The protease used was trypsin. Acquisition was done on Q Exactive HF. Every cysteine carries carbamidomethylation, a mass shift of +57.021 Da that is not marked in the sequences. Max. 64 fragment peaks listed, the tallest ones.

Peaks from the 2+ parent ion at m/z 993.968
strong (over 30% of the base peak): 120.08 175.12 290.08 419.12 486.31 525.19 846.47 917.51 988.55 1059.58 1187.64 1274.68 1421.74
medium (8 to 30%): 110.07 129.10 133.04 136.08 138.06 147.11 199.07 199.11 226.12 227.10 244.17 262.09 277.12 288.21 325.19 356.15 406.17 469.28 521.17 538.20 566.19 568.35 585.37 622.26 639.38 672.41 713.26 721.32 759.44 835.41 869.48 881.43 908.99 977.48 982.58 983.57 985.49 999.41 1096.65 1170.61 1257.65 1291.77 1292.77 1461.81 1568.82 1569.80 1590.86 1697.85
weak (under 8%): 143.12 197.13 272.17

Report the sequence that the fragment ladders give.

The precursor m/z of 993.968 at charge 2+ translates to a neutral mass of 1985.921 Da.

y ladder (C-terminus first), start = water + proton (19.018):
y1 175.12: +156.10 = R
y2 288.21: +113.09 = L/I
y4 486.31: +198.10 = a gap consistent with P + T
y5 585.37: +99.06 = V
y6 672.41: +87.04 = S
y7 759.44: +87.03 = S
y8 846.47: +87.03 = S
y9 917.51: +71.04 = A
y10 988.55: +71.04 = A
y11 1059.58: +71.03 = A
y12 1187.64: +128.06 = Q
y13 1274.68: +87.04 = S
y14 1421.74: +147.06 = F
y15 1568.82: +147.08 = F
y16 1697.85: +129.03 = E
What remains between the final y ion and the whole peptide (MH+)? 289.08 = a gap consistent with C(+57.02) + E

b ions read from the N-terminal end; the starting point is a proton (1.007):
b2 290.08: +289.07 = a gap consistent with C(+57.02) + E
b3 419.12: +129.04 = E
b4 566.19: +147.07 = F
b5 713.26: +147.07 = F

That gives <gap 289.07>EFFSQAAASSSV<gap 198.10>LR; these steps do not settle the rest. L stands for leucine or isoleucine, which have the same mass.

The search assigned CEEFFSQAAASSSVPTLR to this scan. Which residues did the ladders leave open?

C[Carbamidomethyl]E accounts for the 289.07 gap (calc. 289.073).
PT accounts for the 198.10 gap (calc. 198.100).
Total: 1985.915 Da calculated, 1985.921 Da from the precursor.

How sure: confident, 99%
Ion assignments: [(486.31, "y4"), (1274.68, "y13"), (419.12, "b3"), (1059.58, "y11"), (988.55, "y10"), (917.51, "y9"), (290.08, "b2"), (1421.74, "y14"), (846.47, "y8"), (175.12, "y1"), (1187.64, "y12"), (120.08, "Imm-F"), (566.19, "b4"), (759.44, "y7"), (1568.82, "y15"), (568.35, "y5-17"), (133.04, "a1"), (262.09, "a2"), (469.28, "y4-17"), (199.11, "PT internal"), (538.20, "a4"), (585.37, "y5"), (713.26, "b5"), (672.41, "y6"), (1170.61, "y12-17"), (1257.65, "y13-17"), (1697.85, "y16"), (288.21, "y2"), (277.12, "EF internal"), (197.13, "VP internal")]